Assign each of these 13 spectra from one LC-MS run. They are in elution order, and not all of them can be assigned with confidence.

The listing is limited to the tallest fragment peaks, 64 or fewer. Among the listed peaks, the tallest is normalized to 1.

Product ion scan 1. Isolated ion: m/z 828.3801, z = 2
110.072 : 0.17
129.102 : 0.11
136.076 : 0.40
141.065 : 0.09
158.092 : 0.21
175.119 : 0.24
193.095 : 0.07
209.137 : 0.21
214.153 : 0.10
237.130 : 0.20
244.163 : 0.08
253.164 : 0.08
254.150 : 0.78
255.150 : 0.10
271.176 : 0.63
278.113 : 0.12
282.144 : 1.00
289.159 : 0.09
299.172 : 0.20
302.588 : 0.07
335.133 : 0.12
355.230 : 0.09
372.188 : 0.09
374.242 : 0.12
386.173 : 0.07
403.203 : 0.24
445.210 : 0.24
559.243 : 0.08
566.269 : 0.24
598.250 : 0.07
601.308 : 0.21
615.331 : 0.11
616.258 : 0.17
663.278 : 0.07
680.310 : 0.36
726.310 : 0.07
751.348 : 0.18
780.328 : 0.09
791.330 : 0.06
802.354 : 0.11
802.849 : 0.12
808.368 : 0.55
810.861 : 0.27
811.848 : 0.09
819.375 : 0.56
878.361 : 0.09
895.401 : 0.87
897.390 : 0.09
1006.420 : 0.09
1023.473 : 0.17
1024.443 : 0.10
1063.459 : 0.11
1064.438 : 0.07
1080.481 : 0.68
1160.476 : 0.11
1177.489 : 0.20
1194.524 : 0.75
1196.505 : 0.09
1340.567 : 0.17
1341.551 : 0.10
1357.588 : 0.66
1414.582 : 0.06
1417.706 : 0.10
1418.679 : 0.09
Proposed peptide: [Carbamidomethyl]-QLYNGQSGANYNNR - 0.35
Measured neutral mass: 1654.746 Da
Matched peaks:
mz,ion
136.076,imm Y
158.092,a1
175.119,y1
271.176,a2
278.113,int(YN)
282.144,b2-NH3
289.159,y2
299.172,b2
335.133,int(YNG)
403.203,y3
445.210,b3-NH3
566.269,y4
663.278,y5-NH3
680.310,y5
751.348,y6
808.368,y7
819.375,precursor-H2O 2+
895.401,y8
1063.459,y10-NH3
1080.481,y10
1177.489,y11-NH3
1194.524,y11
1340.567,y12-NH3
1357.588,y12

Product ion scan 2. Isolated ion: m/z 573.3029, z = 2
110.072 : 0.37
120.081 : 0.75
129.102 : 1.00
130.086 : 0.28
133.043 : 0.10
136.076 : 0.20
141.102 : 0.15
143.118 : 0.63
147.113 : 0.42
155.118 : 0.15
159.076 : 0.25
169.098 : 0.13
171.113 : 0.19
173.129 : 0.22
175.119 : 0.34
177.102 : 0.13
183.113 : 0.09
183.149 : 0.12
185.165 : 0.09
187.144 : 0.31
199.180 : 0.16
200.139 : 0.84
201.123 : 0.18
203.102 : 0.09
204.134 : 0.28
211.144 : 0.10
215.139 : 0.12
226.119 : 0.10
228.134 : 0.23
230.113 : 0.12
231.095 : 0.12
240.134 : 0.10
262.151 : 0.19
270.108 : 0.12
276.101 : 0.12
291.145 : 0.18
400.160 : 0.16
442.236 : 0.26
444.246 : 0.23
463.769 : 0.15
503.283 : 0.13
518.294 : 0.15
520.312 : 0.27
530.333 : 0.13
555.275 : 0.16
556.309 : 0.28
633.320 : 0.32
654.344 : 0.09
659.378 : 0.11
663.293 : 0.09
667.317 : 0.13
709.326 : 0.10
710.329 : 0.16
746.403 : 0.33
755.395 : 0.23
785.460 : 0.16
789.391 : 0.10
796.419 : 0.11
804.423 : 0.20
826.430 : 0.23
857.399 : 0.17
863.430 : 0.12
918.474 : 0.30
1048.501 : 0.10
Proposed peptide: APLIDNPNYK with an M+1 precursor - 0.40
Measured neutral mass: 1144.591 Da (M+1 peak)
Matched peaks:
mz,ion
129.102,y1-H2O
130.086,y1-NH3
136.076,imm Y
141.102,a2
147.113,y1
169.098,b2
863.430,y7

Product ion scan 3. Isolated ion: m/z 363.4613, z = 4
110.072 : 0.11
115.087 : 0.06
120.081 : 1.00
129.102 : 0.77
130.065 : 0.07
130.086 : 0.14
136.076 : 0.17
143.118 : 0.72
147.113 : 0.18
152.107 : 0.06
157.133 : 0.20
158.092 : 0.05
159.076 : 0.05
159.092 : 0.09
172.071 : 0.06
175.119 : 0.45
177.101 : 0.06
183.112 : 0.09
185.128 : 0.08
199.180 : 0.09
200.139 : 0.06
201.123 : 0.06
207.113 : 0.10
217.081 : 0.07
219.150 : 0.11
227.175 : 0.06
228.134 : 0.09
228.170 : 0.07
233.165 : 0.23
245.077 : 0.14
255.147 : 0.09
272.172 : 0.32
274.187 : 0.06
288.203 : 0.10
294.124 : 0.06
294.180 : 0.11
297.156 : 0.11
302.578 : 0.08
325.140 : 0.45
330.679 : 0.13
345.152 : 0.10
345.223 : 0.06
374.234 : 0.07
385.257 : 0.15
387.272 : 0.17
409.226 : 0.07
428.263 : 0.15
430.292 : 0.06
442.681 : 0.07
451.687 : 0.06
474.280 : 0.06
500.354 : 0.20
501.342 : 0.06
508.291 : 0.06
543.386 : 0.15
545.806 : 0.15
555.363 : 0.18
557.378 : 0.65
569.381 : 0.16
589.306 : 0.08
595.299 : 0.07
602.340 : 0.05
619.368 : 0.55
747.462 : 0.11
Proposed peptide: VFIDEVKPLHPR with an M+1 precursor - 0.99
Molecular formula: C68H108N18O17
Intensity explained: 30%
From protein: Aspartate--tRNA ligase, cytoplasmic (GEV33_012849, A0A8J6HA15)
Taxon: Tenebrio molitor
Measured neutral mass: 1449.816 Da (M+1 peak)
Order not fixed by the main ion series: V1-F2, D4-V6, P8-L9
Matched peaks:
mz,ion
110.072,imm H
120.081,imm F
158.092,y1-NH3
175.119,y1
219.150,a2
255.147,y2-NH3
272.172,y2
374.234,y6 2+
409.226,y3
545.806,y9 2+
602.340,y10 2+
619.368,y5
747.462,y6

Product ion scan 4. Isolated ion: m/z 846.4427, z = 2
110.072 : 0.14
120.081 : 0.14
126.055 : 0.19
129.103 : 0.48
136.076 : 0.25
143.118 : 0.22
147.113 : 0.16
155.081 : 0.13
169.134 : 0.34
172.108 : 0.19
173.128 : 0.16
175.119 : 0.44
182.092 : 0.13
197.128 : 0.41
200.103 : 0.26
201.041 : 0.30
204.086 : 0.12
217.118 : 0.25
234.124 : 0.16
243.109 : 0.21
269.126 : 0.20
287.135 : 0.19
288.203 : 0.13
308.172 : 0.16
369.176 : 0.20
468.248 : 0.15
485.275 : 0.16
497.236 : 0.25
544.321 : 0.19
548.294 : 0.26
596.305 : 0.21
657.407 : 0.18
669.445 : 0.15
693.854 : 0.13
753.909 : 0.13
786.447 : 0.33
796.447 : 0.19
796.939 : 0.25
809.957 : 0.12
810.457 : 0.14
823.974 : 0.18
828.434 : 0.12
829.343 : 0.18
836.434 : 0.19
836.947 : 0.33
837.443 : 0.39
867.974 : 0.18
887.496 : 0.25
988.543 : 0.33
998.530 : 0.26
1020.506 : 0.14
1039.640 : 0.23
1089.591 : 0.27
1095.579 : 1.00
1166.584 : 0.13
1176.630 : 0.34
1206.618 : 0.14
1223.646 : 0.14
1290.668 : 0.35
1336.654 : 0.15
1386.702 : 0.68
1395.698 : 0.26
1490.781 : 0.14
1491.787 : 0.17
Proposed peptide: QASLNSTTTELQQLR with an M+2 precursor - 0.95; alternatively VPVGDQPPDIEQQIR with an M+1 precursor - 0.05
Molecular formula: C69H120N22O27
Intensity explained: 30%
From protein: Kinesin heavy chain (GEV33_013863, A0A8J6L295)
Taxon: Tenebrio molitor
Measured neutral mass: 1690.871 Da (M+2 peak)
Order not fixed by the main ion series: Q1-A2
Matched peaks (first sequence):
mz,ion
172.108,a2
175.119,y1
182.092,b2-H2O
200.103,b2
269.126,b3-H2O
287.135,b3
288.203,y2
497.236,b5-NH3
544.321,y4
657.407,y5
786.447,y6
836.434,precursor-H2O 2+
887.496,y7
988.543,y8
1089.591,y9
1176.630,y10
1290.668,y11
1490.781,y13
1491.787,y13 isotope

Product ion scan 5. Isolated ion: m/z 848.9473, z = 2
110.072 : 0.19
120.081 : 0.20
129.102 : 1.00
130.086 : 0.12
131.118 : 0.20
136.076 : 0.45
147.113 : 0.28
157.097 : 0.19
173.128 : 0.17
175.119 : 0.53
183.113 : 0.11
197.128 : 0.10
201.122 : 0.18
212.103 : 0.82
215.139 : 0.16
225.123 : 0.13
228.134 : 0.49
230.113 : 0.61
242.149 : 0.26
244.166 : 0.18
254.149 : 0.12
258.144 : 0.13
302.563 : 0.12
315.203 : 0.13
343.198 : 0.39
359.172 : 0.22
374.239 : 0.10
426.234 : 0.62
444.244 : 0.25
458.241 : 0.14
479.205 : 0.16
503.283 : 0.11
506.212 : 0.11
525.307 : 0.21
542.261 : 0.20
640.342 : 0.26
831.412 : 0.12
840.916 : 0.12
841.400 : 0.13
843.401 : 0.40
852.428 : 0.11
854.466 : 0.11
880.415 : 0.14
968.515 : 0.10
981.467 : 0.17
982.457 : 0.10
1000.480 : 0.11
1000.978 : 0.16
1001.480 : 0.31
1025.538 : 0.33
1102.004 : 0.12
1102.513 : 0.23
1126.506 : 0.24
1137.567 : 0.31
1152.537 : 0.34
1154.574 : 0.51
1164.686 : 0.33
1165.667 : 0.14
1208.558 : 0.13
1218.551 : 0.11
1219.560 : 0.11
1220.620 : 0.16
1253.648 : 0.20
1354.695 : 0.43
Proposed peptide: [Carbamyl]-SVITVEGNTLHEVQK - 0.85
Molecular formula: C72H121N21O26
Intensity explained: 53%
From protein: Fatty acid-binding protein, muscle (GEV33_010106, A0A8J6HDJ3)
Taxon: Tenebrio molitor
Measured neutral mass: 1695.880 Da
Order not fixed by the main ion series: S1-V2, T9-L10, V13-Q14
Matched peaks:
mz,ion
110.072,imm H
129.102,y1-H2O
130.086,y1-NH3
147.113,y1
173.128,int(TV-CO)
183.113,int(TV-H2O)
197.128,int(IT-H2O)
201.122,int(TV)
212.103,b2-H2O
215.139,int(IT)
228.134,int(VQ)
230.113,b2
258.144,y2-NH3
315.203,a3
343.198,b3
374.239,y3
426.234,b4-H2O
444.244,b4
503.283,y4
525.307,b5-H2O
640.342,y5
854.466,y7
968.515,y8
1025.538,y9
1154.574,y10
1253.648,y11
1354.695,y12

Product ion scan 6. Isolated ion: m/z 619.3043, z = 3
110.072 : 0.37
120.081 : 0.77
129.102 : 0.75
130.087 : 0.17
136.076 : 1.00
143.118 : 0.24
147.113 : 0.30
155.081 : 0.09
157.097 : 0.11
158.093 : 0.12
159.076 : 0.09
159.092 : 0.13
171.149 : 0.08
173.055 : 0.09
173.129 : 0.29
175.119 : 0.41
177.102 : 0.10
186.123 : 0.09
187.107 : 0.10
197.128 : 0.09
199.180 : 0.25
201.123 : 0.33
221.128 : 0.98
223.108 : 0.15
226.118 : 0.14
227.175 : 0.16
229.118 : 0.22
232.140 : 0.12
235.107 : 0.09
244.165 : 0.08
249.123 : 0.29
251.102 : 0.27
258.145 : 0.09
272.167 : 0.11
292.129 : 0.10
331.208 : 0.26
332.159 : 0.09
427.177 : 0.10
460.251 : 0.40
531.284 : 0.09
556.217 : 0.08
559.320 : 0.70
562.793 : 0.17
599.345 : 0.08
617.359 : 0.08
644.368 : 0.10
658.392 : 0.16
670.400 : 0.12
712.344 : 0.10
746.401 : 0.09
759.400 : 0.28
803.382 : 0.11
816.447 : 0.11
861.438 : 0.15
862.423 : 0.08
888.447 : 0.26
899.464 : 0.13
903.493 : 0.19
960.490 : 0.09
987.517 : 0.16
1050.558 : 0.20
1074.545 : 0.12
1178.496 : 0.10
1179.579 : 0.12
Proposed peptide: TFTMGHEFSGTVVEVGR with an M+2 precursor - 0.99
Molecular formula: C81H124N22O26S
Intensity explained: 56%
From protein: Uncharacterized protein (GEV33_011695, A0A8J6HA95)
Taxon: Tenebrio molitor
Measured neutral mass: 1854.891 Da (M+2 peak)
Order not fixed by the main ion series: T1-F2, T3-E7, G10-T11
Matched peaks:
mz,ion
110.072,imm H
120.081,imm F
129.102,int(VG-CO)
157.097,int(VG)
158.093,y1-NH3
159.076,int(GT)
173.129,int(TV-CO)
175.119,y1
201.123,int(TV)
221.128,a2
229.118,int(VE)
232.140,y2
235.107,int(FS)
249.123,b2
258.145,int(GTV)
292.129,int(FSG)
331.208,y3
332.159,b3-H2O
427.177,int(TMGH)
460.251,y4
559.320,y5
658.392,y6
803.382,y15 2+
816.447,y8
903.493,y9
1050.558,y10
1178.496,b11-H2O

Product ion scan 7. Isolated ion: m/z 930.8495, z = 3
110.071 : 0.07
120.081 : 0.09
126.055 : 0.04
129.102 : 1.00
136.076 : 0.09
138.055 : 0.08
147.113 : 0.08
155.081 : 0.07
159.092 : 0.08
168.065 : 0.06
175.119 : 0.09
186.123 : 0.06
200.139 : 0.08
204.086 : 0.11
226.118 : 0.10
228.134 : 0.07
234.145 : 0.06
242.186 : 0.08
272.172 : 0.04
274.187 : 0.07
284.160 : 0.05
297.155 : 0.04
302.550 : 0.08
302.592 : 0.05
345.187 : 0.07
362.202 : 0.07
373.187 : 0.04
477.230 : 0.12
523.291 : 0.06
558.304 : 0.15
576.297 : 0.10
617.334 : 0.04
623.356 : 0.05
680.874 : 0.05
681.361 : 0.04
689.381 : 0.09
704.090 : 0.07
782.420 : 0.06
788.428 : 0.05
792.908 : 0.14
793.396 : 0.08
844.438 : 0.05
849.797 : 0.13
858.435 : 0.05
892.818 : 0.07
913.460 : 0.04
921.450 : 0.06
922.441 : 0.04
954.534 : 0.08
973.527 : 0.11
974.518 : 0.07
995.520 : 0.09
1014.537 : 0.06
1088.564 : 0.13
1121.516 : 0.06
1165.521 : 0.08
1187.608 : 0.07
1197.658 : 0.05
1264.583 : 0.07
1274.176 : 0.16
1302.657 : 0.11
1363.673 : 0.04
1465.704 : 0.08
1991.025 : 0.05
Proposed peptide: IKPGAFGKPSVLKYDVDGNLIVDQSK with an M+2 precursor - 0.99
Molecular formula: C127H206N32O38
Intensity explained: 51%
Measured neutral mass: 2789.527 Da (M+2 peak)
Order not fixed by the main ion series: I1-K2, P3-K8, P9-K13, G18-L20
Matched peaks:
mz,ion
120.081,imm F
129.102,y1-H2O
136.076,imm Y
147.113,y1
226.118,int(PGA)
234.145,y2
242.186,b2
284.160,int(PSV)
362.202,y3
373.187,int(PGAF)
477.230,y4
558.304,int(PGAFGK)
576.297,y5
689.381,y6
973.527,y9
995.520,y18 2+
1088.564,y10
1187.608,y11
1274.176,y24 2+
1302.657,y12
1465.704,y13

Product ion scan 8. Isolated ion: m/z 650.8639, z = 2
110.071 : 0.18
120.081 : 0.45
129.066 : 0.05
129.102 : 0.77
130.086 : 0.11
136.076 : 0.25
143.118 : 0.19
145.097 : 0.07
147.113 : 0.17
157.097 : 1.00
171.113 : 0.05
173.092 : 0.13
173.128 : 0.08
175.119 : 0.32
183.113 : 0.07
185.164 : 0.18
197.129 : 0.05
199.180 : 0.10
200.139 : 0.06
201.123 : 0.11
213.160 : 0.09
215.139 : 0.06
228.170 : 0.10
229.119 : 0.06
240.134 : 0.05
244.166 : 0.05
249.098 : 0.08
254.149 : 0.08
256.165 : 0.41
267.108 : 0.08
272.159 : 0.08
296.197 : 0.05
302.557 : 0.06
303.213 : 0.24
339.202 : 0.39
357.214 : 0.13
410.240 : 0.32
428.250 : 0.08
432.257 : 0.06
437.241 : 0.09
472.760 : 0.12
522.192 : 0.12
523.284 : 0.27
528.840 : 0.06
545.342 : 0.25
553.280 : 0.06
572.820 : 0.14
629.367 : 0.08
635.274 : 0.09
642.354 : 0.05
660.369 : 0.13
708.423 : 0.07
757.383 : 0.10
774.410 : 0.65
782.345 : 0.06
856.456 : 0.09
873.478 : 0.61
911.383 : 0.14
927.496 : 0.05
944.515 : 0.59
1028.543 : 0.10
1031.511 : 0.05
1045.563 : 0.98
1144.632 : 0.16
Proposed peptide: [Carbamyl]-LVTAVNDIEKR - 0.90
Molecular formula: C55H97N17O19
Intensity explained: 76%
Measured neutral mass: 1299.713 Da
Order not fixed by the main ion series: none
Matched peaks:
mz,ion
129.102,a1
143.118,int(AV-CO)
145.097,int(TA-CO)
157.097,b1
171.113,int(AV)
173.092,int(TA)
173.128,int(VT-CO)
175.119,y1
183.113,int(VT-H2O)
201.123,int(VT)
228.170,a2
229.119,int(DI)
254.149,int(VTA-H2O)
256.165,b2
272.159,int(VTA)
303.213,y2
339.202,b3-H2O
357.214,b3
410.240,b4-H2O
428.250,b4
432.257,y3
437.241,y7 2+
472.760,y8 2+
523.284,y9 2+
545.342,y4
572.820,y10 2+
642.354,precursor-NH3 2+
660.369,y5
757.383,y6-NH3
774.410,y6
856.456,y7-NH3
873.478,y7
927.496,y8-NH3
944.515,y8
1028.543,y9-NH3
1045.563,y9
1144.632,y10

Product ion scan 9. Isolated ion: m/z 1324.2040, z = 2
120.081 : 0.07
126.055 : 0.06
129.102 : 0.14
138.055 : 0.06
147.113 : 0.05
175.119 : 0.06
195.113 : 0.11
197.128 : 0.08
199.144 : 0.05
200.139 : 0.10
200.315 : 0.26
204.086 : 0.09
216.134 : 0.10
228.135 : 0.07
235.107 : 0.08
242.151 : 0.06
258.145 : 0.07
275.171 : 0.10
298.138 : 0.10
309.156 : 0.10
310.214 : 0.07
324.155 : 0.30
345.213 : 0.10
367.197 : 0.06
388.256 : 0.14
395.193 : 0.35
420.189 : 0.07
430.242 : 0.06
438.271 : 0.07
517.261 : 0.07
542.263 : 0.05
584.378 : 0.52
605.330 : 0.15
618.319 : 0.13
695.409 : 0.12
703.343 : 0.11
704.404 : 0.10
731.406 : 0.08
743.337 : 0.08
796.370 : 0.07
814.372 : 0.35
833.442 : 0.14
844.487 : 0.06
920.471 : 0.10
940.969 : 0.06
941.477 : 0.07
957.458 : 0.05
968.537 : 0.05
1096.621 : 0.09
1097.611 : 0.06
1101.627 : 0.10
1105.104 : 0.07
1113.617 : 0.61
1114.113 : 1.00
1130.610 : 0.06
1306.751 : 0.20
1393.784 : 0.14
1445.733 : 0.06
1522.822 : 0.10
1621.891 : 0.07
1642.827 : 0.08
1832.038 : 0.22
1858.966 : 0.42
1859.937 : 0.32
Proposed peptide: FSGQPPEAPIVESPIQQQQPVIQK with an M+2 precursor - 0.99
Molecular formula: C119H189N31O37
Intensity explained: 60%
Measured neutral mass: 2646.393 Da (M+2 peak)
Order not fixed by the main ion series: F1-S2, G3-Q4, P5-E7, P9-I10, P14-I15, P20-V21
Matched peaks:
mz,ion
120.081,imm F
129.102,y1-H2O
147.113,y1
235.107,b2
258.145,y2-NH3
275.171,y2
298.138,int(PEA)
310.214,int(PIV)
324.155,int(PPE)
388.256,y3
395.193,int(PPEA)
420.189,b4
438.271,int(QPVI)
584.378,y5
605.330,int(PPEAPI)
695.409,y6-NH3
743.337,b7
796.370,b8-H2O
814.372,b8
1096.621,y9
1105.104,y20-NH3 2+
1113.617,y20 2+
1114.113,y20 2+ isotope
1306.751,y11
1393.784,y12
1522.822,y13
1621.891,y14
1832.038,y16

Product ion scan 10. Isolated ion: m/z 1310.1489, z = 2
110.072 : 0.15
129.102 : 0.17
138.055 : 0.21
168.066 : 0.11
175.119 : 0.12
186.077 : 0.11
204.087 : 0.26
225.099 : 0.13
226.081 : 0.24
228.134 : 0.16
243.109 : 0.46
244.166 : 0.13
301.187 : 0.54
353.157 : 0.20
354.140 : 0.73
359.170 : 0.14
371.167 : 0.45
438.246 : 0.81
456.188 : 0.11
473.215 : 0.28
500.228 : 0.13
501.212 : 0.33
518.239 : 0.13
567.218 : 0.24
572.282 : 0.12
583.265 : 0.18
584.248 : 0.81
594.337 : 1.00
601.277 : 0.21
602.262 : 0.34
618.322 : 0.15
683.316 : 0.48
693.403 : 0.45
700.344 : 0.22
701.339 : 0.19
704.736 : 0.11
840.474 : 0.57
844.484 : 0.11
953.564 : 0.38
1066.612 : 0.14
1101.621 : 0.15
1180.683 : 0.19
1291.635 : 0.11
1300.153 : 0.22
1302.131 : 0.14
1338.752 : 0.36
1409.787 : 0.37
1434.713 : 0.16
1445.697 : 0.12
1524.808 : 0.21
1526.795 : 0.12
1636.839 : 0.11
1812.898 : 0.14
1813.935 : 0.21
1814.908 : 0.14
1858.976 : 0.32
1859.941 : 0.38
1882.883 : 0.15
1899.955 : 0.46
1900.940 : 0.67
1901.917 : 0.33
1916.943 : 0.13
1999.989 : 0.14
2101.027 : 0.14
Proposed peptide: QNQFTVSC[Carbamidomethyl]QDAGTNILFVGVHGPK with an M+2 precursor - 0.99
Molecular formula: C114H177N33O36S
Intensity explained: 53%
From protein: Calponin-homology (CH) domain-containing protein (GEV33_006062, A0A8J6HDC3)
Taxon: Tenebrio molitor
Measured neutral mass: 2618.283 Da (M+2 peak)
Order not fixed by the main ion series: Q1-N2, T5-S7, C8-Q9, G12-T13, N14-I15, G19-V20, P23-K24
Matched peaks:
mz,ion
110.072,imm H
129.102,y1-H2O
225.099,b2-H2O
226.081,b2-NH3
228.134,int(NI)
243.109,b2
244.166,y2
301.187,y3
353.157,b3-H2O
354.140,b3-NH3
371.167,b3
438.246,y4
500.228,b4-H2O
501.212,b4-NH3
518.239,b4
594.337,y6
601.277,b5-H2O
602.262,b5-NH3
693.403,y7
700.344,b6-H2O
840.474,y8
953.564,y9
1180.683,y11
1338.752,y13
1409.787,y14
1524.808,y15
1812.898,y17

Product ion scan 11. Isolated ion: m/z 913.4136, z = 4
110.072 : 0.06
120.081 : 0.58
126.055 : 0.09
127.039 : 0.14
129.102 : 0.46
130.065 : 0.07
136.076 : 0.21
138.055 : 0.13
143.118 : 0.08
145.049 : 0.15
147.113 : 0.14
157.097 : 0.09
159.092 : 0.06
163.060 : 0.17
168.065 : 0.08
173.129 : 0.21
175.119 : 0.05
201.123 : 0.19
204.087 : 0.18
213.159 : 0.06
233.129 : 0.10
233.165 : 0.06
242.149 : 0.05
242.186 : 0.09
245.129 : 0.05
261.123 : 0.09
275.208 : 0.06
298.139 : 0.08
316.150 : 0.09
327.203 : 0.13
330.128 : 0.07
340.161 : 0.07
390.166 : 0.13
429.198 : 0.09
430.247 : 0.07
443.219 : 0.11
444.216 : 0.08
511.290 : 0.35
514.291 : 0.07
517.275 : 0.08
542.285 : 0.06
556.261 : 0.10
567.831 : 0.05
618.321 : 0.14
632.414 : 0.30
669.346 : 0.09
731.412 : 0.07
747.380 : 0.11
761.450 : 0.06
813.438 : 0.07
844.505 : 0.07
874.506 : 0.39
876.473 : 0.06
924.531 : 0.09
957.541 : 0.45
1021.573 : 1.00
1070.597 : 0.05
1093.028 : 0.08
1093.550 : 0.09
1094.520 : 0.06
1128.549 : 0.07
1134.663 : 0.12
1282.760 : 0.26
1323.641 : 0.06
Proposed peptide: LSDAETDDVLKDC[Carbamidomethyl]MDQEDDDGFIPYEPFLKK with an M+2 precursor - 0.90
Molecular formula: C158H238N36O59S2
Intensity explained: 45%
From protein: EF-hand domain-containing protein (GEV33_002994, A0A8J6HSE7)
Taxon: Tenebrio molitor
Measured neutral mass: 3649.625 Da (M+2 peak)
Order not fixed by the main ion series: L1-S2, A4-F22, P24-Y25, P27-L29
Matched peaks:
mz,ion
120.081,imm F
129.102,y1-H2O
136.076,imm Y
147.113,y1
173.129,a2
201.123,b2
275.208,y2
298.139,b3-H2O
316.150,b3
330.128,int(DDV)
390.166,int(PYE)
511.290,y8 2+
567.831,y9 2+
632.414,y5
761.450,y6
1021.573,y8
1134.663,y9

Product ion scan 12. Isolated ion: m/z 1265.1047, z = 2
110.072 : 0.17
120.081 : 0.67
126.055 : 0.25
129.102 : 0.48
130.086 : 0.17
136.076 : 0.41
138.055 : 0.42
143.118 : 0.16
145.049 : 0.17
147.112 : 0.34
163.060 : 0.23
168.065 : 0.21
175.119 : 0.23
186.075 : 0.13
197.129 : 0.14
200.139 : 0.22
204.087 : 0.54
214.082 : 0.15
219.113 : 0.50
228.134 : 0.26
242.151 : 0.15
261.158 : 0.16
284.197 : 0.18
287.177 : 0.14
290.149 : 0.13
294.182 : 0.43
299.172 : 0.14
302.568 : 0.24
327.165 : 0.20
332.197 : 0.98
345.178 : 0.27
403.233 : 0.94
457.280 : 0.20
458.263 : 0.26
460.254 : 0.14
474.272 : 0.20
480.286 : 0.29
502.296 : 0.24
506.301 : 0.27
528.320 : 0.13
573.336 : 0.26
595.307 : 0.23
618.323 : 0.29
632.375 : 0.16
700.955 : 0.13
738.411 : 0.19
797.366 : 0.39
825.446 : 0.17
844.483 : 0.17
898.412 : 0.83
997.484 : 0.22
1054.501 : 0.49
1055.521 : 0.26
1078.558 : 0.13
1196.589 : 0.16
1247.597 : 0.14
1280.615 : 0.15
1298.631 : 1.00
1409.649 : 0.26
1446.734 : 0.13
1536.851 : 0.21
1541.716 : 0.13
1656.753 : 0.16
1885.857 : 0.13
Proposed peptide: AFLAVAANNDDQPFGVTSDDSVFK with an M+1 precursor - 0.98
Molecular formula: C112H166N28O39
Intensity explained: 55%
From protein: Protein disulfide-isomerase (GEV33_011482, A0A8J6HC11)
Taxon: Tenebrio molitor
Measured neutral mass: 2528.195 Da (M+1 peak)
Order not fixed by the main ion series: A1-F2, A7-N9, D11-Q12, P13-F14, S18-D19, S21-V22
Matched peaks:
mz,ion
120.081,imm F
129.102,y1-H2O
130.086,y1-NH3
147.112,y1
219.113,b2
242.151,int(AVA)
261.158,int(FL)
284.197,int(LAV)
294.182,y2
332.197,b3
345.178,int(GVTS)
403.233,b4
480.286,y4
502.296,b5
573.336,b6
595.307,y5
797.366,y7
898.412,y8
997.484,y9
1054.501,y10
1280.615,y12-H2O
1298.631,y12
1409.649,y13-NH3
1541.716,y14
1656.753,y15

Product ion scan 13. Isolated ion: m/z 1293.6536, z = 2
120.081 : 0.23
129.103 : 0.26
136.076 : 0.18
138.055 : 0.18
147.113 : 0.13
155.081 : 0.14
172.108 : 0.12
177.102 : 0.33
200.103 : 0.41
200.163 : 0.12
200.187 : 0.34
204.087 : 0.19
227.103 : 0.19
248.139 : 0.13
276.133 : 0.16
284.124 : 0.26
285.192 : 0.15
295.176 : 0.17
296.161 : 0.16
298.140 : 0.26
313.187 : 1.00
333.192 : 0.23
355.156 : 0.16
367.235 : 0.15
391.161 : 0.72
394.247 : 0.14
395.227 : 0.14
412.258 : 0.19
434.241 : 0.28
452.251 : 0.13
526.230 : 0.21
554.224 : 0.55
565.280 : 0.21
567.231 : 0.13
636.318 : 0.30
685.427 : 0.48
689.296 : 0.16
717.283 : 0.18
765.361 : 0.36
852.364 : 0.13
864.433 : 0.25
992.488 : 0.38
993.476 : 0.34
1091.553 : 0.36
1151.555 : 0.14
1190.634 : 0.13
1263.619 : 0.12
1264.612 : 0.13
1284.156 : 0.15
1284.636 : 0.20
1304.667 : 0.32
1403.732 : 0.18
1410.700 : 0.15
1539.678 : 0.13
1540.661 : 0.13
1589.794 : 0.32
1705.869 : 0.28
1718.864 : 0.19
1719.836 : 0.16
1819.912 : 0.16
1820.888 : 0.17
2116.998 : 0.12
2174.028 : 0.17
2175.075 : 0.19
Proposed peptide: QALVGPEATEGEVNVVQVEAMTWK with an M+1 precursor - 0.99
Molecular formula: C113H181N29O38S
Intensity explained: 58%
Measured neutral mass: 2585.293 Da (M+1 peak)
Order not fixed by the main ion series: Q1-A2, P6-A8, G11-E12
Matched peaks:
mz,ion
129.103,y1-H2O
147.113,y1
155.081,int(GP)
172.108,a2
200.103,b2
227.103,int(PE)
284.124,int(GPE)
285.192,a3
295.176,b3-H2O
296.161,b3-NH3
298.140,int(PEA)
313.187,b3
333.192,y2
367.235,int(LVGP)
394.247,b4-H2O
395.227,b4-NH3
412.258,b4
434.241,y3
452.251,b5-NH3
565.280,y4
636.318,y5
765.361,y6
864.433,y7
992.488,y8
1091.553,y9
1190.634,y10
1263.619,b13-H2O
1264.612,b13-NH3
1284.156,precursor-H2O 2+
1284.636,precursor-NH3 2+
1304.667,y11
1403.732,y12
1589.794,y14
1718.864,y15
1819.912,y16
2116.998,y19
2174.028,y20

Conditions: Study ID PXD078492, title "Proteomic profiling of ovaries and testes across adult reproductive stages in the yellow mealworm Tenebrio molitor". Sampled organism(s): Tenebrio molitor. The study profiles the proteomes of adult yellow mealworm gonads to follow reproductive ageing. Ovaries and testes were taken from one eclosion cohort at 1, 20 and 50 days after eclosion: newly emerged adults, peak oviposition and post-peak. Experimental condition: material: ovary; time: 1 days post-eclosion. Digested with trypsin. For these measurements the instrument was Q Exactive HF and fragmentation was done by HCD.